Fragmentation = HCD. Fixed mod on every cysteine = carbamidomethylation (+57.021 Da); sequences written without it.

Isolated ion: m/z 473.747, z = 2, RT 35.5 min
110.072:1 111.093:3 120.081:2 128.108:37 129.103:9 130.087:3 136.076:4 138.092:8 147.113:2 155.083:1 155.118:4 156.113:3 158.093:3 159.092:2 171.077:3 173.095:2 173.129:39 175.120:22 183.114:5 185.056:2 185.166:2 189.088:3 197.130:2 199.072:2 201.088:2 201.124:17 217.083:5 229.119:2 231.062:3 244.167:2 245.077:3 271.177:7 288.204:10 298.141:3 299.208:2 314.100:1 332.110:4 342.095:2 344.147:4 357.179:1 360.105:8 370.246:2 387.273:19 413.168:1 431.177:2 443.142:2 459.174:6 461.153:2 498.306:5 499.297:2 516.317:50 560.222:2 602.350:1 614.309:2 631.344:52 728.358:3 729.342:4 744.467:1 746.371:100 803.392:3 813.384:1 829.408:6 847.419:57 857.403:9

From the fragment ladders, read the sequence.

Taking the precursor at m/z 473.747 with its charge of 2+, we get a neutral mass of 945.479 Da.

From a start of water plus a proton (19.018), the y ions read from the C-terminal end:
y1 175.120: +156.102 = R
y2 288.204: +113.084 = L/I
y3 387.273: +99.069 = V
y4 516.317: +129.044 = E
y5 631.344: +115.027 = D
y6 746.371: +115.027 = D
y7 847.419: +101.048 = T
How far from the last y ion to MH+? 99.07 = V

From the N-terminus, the b series, with one proton (1.007) as its origin:
b2 201.124: +200.117 = maybe L/I + S, or T + V; order not shown
b4 431.177: +230.053 = perhaps D + D
b5 560.222: +129.045 = E
Difference between MH+ less water and the last b ion: 368.25 = an unassigned stretch

Peptide matched to the spectrum: VTDDEVIR, computed mass 945.477 Da. These steps cannot tell L from I.

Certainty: 0.99
Peak assignments:
158.093	y1-NH3
173.129	a2
175.120	y1
183.114	b2-H2O
189.088	int(TD-CO)
199.072	int(TD-H2O)
201.124	b2
217.083	int(TD)
229.119	int(EV)
231.062	int(DD)
245.077	int(DE)
271.177	y2-NH3
288.204	y2
298.141	b3-H2O
314.100	int(TDD-H2O)
332.110	int(TDD)
342.095	int(DDE-H2O)
344.147	int(DEV)
360.105	int(DDE)
370.246	y3-NH3
387.273	y3
413.168	b4-H2O
431.177	b4
459.174	int(DDEV)
461.153	int(TDDE)
498.306	y4-H2O
516.317	y4
560.222	b5
631.344	y5
728.358	y6-H2O
729.342	y6-NH3
746.371	y6
829.408	y7-H2O
847.419	y7